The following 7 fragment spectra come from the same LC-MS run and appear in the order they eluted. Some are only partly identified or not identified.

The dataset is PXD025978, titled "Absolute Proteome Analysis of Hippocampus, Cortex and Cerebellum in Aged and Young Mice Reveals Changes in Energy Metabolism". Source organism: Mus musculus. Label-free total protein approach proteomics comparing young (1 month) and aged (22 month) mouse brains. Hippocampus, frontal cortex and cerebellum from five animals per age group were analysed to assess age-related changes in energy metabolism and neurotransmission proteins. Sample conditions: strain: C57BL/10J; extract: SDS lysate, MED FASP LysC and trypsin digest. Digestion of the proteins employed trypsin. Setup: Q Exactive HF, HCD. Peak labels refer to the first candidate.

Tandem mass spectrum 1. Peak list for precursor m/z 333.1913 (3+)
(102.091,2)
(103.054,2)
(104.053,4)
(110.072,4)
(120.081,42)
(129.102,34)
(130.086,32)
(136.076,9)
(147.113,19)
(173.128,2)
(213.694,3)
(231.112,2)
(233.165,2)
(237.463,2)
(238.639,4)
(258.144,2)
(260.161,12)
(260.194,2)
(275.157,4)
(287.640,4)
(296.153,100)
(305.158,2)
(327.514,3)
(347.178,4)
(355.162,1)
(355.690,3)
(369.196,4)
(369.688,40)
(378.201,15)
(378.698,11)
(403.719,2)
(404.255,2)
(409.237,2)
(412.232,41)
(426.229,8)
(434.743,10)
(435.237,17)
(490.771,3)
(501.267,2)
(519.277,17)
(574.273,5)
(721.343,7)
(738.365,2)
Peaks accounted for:
| m/z | ion |
|---|---|
| 147.11 | y1 |
| 260.19 | y2 |
| 238.64 | b3(2+) |
| 296.15 | b4(2+) |
| 738.37 | b5 |
| 369.69 | b5(2+) |
| 426.23 | b6(2+) |
| 129.10 | y1-18 |
| 130.09 | y1-17 |
| 409.24 | y6-17(2+) |
| 574.27 | b4-17 |
| 287.64 | b4-17(2+) |
| 721.34 | b5-17 |
| 327.51 | p-17(3+) |
| 120.08 | immonium F |
| 136.08 | immonium Y |
Best candidate: YRRDFIK
Est. probability: 0.70
Neutral mass: 996.552 Da

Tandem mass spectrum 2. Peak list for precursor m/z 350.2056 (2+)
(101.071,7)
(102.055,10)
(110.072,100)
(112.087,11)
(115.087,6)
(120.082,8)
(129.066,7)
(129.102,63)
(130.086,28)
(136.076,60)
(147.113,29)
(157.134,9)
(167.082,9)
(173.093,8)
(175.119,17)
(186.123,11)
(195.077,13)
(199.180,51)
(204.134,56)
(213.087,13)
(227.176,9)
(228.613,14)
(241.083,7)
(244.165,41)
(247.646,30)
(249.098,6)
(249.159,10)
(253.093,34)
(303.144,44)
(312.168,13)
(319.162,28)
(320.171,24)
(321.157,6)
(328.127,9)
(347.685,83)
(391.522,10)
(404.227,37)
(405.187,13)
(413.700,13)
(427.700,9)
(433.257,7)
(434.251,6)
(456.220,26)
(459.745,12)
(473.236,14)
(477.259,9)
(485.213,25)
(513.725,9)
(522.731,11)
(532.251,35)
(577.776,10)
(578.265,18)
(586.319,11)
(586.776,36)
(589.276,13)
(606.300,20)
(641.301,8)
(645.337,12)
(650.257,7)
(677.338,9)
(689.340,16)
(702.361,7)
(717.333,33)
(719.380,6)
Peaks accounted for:
| m/z | ion |
|---|---|
| 147.11 | y1 |
| 244.17 | y2 |
| 473.24 | y5 |
| 586.32 | y6 |
| 227.18 | b2 |
| 129.10 | y1-18 |
| 130.09 | y1-17 |
| 199.18 | a2 |
Best candidate: ILGGDPK
Est. probability: 0.60
Neutral mass: 698.397 Da

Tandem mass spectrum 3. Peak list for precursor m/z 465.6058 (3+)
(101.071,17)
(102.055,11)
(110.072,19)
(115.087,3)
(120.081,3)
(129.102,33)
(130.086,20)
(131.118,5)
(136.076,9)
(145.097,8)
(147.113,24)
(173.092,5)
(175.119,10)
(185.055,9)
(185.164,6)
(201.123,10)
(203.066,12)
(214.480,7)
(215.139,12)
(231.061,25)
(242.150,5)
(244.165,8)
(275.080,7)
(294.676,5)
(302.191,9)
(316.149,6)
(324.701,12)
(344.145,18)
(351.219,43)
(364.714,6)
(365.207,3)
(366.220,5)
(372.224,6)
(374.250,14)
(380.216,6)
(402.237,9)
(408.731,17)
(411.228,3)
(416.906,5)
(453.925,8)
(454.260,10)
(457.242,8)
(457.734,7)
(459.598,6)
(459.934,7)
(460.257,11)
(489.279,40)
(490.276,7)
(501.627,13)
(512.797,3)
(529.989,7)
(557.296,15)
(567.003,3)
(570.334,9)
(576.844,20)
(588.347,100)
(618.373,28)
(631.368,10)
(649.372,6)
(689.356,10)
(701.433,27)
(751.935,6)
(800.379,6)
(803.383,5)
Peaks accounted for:
| m/z | ion |
|---|---|
| 147.11 | y1 |
| 618.37 | y5 |
| 576.84 | y9(2+) |
| 649.37 | b5 |
| 129.10 | y1-18 |
| 130.09 | y1-17 |
| 365.21 | y6-17(2+) |
| 631.37 | b5-18 |
| 380.22 | b6-18(2+) |
| 102.06 | a1 |
| 215.14 | a2 |
| 459.60 | p-18(3+) |
| 459.93 | p-17(3+) |
| 101.07 | immonium Q |
| 110.07 | immonium H |
| 120.08 | immonium F |
Best candidate: EILRHQPARFK
Est. probability: 0.75
Neutral mass: 1393.796 Da

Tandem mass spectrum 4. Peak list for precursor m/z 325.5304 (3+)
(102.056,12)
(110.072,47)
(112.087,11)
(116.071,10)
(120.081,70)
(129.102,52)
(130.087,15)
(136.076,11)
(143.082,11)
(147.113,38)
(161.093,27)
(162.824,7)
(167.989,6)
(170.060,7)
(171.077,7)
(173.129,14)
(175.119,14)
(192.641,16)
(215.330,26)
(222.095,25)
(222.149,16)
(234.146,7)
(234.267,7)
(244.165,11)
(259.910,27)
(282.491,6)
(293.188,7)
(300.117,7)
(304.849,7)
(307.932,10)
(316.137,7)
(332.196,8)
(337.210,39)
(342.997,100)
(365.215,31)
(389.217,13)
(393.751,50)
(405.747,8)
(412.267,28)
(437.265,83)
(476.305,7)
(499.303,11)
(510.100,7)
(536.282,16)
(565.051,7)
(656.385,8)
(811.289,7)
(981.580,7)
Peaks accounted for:
| m/z | ion |
|---|---|
| 175.12 | y1 |
| 337.21 | y6(2+) |
| 393.75 | y7(2+) |
| 437.27 | y8(2+) |
| 365.22 | b7(2+) |
| 656.39 | y6-17 |
| 171.08 | b2-18 |
| 161.09 | a2 |
| 112.09 | immonium R-17 |
Best candidate: TSIARSIAR
Est. probability: 0.95
Explained intensity: 28%; Protein: Lon protease homolog, mitochondrial (Lonp1, Q8CGK3); Neutral mass: 973.569 Da; Order not shown by the fragments: A4-I7

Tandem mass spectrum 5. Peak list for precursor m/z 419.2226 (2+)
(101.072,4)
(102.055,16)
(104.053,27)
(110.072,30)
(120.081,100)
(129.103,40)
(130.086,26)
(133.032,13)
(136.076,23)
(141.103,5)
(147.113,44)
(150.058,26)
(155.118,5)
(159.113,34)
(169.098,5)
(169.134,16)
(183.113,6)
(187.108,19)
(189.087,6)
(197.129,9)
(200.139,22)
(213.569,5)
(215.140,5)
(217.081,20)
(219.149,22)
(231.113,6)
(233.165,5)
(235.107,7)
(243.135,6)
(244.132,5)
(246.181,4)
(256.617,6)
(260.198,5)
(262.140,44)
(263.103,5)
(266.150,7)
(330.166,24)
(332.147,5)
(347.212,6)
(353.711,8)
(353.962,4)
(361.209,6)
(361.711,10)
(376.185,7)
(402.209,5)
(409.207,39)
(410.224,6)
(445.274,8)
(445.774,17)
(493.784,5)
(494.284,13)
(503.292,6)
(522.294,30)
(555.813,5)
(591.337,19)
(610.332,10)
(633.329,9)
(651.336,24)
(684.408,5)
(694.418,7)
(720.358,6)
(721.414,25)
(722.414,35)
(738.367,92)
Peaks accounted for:
| m/z | ion |
|---|---|
| 147.11 | y1 |
| 262.14 | y2 |
| 409.21 | y3 |
| 522.29 | y4 |
| 651.34 | y5 |
| 738.37 | y6 |
| 187.11 | b2 |
| 129.10 | y1-18 |
| 130.09 | y1-17 |
| 244.13 | y2-18 |
| 633.33 | y5-18 |
| 720.36 | y6-18 |
| 169.10 | b2-18 |
| 159.11 | a2 |
| 189.09 | SE-28 internal |
| 215.14 | EL-28 internal |
| 217.08 | SE internal |
| 235.11 | FD-28 internal |
| 243.14 | EL internal |
| 263.10 | FD internal |
| 330.17 | SEL internal |
| 376.19 | LFD internal |
| 102.06 | immonium E |
| 120.08 | immonium F |
Best candidate: VSELFDK
Est. probability: 0.95
Explained intensity: 58%; Protein: Sorting nexin-6 (Snx6, Q6P8X1); Neutral mass: 836.431 Da; Order not shown by the fragments: none

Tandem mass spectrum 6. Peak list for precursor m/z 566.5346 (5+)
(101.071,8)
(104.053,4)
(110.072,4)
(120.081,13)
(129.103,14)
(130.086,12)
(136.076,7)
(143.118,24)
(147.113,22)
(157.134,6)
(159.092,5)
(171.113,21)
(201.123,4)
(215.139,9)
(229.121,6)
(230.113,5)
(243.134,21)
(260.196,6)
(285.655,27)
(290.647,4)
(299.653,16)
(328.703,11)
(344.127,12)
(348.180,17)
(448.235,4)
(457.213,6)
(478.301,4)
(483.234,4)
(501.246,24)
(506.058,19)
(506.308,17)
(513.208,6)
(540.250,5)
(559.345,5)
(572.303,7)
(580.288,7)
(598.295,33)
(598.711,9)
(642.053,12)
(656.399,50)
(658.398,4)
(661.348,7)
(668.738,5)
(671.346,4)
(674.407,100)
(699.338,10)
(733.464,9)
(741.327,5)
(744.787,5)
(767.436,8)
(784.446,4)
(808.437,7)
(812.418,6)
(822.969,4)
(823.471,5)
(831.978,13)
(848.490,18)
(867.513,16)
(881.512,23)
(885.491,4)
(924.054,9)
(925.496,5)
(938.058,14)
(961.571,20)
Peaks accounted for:
| m/z | ion |
|---|---|
| 147.11 | y1 |
| 260.20 | y2 |
| 642.05 | y17(3+) |
| 674.41 | y18(3+) |
| 501.25 | b4 |
| 598.30 | b5 |
| 299.65 | b5(2+) |
| 348.18 | b6(2+) |
| 808.44 | b7 |
| 129.10 | y1-18 |
| 130.09 | y1-17 |
| 215.14 | y4-17(2+) |
| 483.23 | b4-18 |
| 580.29 | b5-18 |
| 290.65 | b5-18(2+) |
| 101.07 | immonium Q |
| 104.05 | immonium M |
| 110.07 | immonium H |
| 136.08 | immonium Y |
Best candidate: IHYSPPLPMLRNQLISRVPLGSVIK
Est. probability: 0.90
Explained intensity: 39%; Protein: Amine oxidase [flavin-containing] B (Maob, Q8BW75); Neutral mass: 2827.637 Da; Order not shown by the fragments: I1-S4, M9-V23
Likely co-fragmented peptide: AVLDAAIFLAK [z=2] - b2 171.11, y4 478.30, y7 733.46, y8 848.49, y9 961.57

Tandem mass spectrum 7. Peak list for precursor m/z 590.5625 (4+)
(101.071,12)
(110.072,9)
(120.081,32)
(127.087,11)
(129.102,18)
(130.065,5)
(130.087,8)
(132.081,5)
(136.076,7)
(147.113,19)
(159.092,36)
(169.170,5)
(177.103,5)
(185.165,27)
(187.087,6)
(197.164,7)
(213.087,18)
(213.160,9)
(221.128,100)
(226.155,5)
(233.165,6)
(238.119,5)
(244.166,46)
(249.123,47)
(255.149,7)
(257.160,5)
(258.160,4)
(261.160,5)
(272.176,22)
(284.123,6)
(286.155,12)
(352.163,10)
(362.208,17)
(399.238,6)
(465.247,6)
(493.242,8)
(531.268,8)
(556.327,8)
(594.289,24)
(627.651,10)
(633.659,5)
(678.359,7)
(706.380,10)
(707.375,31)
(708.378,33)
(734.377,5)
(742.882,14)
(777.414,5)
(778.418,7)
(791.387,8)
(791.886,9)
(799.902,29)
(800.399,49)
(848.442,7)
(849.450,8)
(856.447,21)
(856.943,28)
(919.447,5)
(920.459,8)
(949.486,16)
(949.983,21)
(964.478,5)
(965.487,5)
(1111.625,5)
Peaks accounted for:
| m/z | ion |
|---|---|
| 147.11 | y1 |
| 493.24 | y4 |
| 556.33 | y9(2+) |
| 678.36 | y11(2+) |
| 742.88 | y12(2+) |
| 799.90 | y13(2+) |
| 856.45 | y14(2+) |
| 949.49 | y15(2+) |
| 249.12 | b2 |
| 362.21 | b3 |
| 129.10 | y1-18 |
| 130.09 | y1-17 |
| 257.16 | y2-18 |
| 238.12 | y4-18(2+) |
| 791.39 | y13-17(2+) |
| 221.13 | a2 |
| 185.17 | LV-28 internal |
| 213.16 | LV internal |
| 233.17 | FL-28 internal |
| 258.16 | VW-28 internal |
| 261.16 | FL internal |
| 286.16 | VW internal |
| 399.24 | LVW internal |
| 101.07 | immonium Q |
| 110.07 | immonium H |
| 120.08 | immonium F |
| 159.09 | immonium W |
| 791.89 | y13-17(2+) M+1 |
| 800.40 | y13(2+) M+1 |
| 856.94 | y14(2+) M+1 |
| 949.98 | y15(2+) M+1 |
Best candidate: TFLVWINEEDHLRVISMQK as its M+1 isotope
Est. probability: 0.90
Explained intensity: 63%; Neutral mass: 2358.221 Da (M+1 peak); Order not shown by the fragments: T1-F2, E9-D10, H11-I15, S16-Q18
Likely co-fragmented peptide: DVHLEIPDAADSFIPK [z=3] - y2 244.17, b3 352.16, b4 465.25, b5 594.29, y6 706.38, b6 707.38, y7 777.41, b8 919.45